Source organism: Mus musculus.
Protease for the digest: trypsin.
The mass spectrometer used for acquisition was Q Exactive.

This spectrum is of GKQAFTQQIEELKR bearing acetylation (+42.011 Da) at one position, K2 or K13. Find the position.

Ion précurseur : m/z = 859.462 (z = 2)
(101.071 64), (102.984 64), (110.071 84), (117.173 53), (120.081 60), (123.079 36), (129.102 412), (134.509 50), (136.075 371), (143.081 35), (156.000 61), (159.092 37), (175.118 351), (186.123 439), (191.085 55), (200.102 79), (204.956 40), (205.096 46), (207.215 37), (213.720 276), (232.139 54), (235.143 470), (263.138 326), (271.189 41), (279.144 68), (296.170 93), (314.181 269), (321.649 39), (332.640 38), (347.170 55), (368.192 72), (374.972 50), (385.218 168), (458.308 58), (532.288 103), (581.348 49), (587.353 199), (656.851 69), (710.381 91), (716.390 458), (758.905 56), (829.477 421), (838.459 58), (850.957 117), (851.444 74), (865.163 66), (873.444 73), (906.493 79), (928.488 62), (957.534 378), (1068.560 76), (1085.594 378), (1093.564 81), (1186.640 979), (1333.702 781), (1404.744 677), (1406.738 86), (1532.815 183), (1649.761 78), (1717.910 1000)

K13, not K2, is consistent with y9 at 1186.640, y10 at 1333.702 and y11 at 1404.744. It sits on K13: GKQAFTQQIEELK(ac)R.

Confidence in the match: confident
Annotated peaks:
1717.91	parent
1186.64	y9
1333.70	y10
1404.74	y11
716.39	y5
186.12	b2
829.48	y6
957.53	y7
1085.59	y8
175.12	y1
314.18	b3
587.35	y4
1532.82	y12
385.22	b4
850.96	parent-NH3²⁺
532.29	b5
296.17	b3-H2O
200.10	int(QA)
1068.56	y8-NH3
368.19	b4-NH3
101.07	Q immonium
120.08	F immonium
458.31	y3
347.17	int(QAF)